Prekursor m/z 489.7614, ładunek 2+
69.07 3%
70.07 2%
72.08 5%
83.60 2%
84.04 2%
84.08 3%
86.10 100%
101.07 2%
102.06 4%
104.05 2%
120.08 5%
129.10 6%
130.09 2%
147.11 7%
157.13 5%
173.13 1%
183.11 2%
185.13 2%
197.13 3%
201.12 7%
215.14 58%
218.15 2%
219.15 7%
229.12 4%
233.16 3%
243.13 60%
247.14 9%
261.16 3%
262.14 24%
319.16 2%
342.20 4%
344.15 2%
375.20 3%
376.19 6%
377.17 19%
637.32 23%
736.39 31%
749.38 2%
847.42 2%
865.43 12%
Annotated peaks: 147.11 y1 +K | 262.14 y2 +D | 377.17 y3 +D | 637.32 y5 +FI | 319.16 y5(2+) | 736.39 y6 +V | 865.43 y7 +E | 243.13 b2 +IE | 342.20 b3 +V | 129.10 y1-H2O | 130.09 y1-NH3 | 847.42 y7-H2O | 215.14 a2 | 201.12 int. EV-CO | 219.15 int. VF-CO | 229.12 int. EV | 233.16 int. FI-CO | 247.14 int. VF | 261.16 int. FI | 344.15 int. IDD | 376.19 int. EVF | 72.08 Imm-V | 84.04 Imm-E-H2O | 84.08 Imm-K-NH3 | 86.10 Imm-L/I | 102.06 Imm-E | 120.08 Imm-F
Likeliest peptide: IEVFIDDK, 99%
Molecular formula: C45H71N9O15
Precursor mass error: +1.3 ppm
Intensity explained: 93%
Bond coverage: 6 of 7
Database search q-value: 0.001
Taxon: Psylliodes chrysocephalus
Neutral mass: 977.508 Da
Order taken from the database: F4-I5

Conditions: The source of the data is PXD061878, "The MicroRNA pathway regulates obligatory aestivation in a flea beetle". Source species: Psylliodes chrysocephalus. Sample conditions: material: whole body, adult females (pool of 4). Digestion enzyme: trypsin. Instrument = Q Exactive; fragmentation = HCD.